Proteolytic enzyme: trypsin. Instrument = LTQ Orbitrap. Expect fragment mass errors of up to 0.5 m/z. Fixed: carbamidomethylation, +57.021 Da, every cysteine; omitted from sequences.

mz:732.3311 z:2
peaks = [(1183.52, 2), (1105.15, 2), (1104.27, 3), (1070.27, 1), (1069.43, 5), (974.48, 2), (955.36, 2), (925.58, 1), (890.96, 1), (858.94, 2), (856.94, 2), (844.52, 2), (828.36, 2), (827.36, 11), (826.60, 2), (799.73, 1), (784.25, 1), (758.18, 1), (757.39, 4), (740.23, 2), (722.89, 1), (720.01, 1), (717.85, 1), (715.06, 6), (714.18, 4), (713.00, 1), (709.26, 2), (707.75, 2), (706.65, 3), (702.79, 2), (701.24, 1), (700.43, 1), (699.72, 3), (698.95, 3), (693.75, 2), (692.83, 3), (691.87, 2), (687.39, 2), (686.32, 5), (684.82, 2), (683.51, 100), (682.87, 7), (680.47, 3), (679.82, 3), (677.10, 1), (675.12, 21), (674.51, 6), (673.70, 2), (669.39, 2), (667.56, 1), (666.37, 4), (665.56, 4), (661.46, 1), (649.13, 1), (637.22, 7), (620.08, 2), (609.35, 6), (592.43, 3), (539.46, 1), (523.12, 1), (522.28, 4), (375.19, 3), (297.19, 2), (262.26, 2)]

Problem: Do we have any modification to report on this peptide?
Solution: Yes. Reportable: phosphorylation on S1.

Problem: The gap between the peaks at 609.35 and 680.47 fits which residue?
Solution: The gap comes to 71.12. The residue that fits is alanine (A), residue mass 71.04.

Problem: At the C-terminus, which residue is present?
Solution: K, that is, lysine.

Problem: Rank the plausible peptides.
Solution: S(+79.97)LNNQFASFIDK, 0.99

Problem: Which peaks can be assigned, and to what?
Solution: 262.26: y2, 297.19: b3-H3PO4, 375.19: y3, 522.28: y4, 523.12: y4 13C, 609.35: y5, 637.22: b5, 680.47: y6, 683.51: precursor-H3PO4^2+, 686.32: b6-H3PO4, 687.39: b6-H3PO4 13C, 757.39: b7-H3PO4, 827.36: y7, 828.36: y7 13C, 1069.43: y9, 1070.27: y9 13C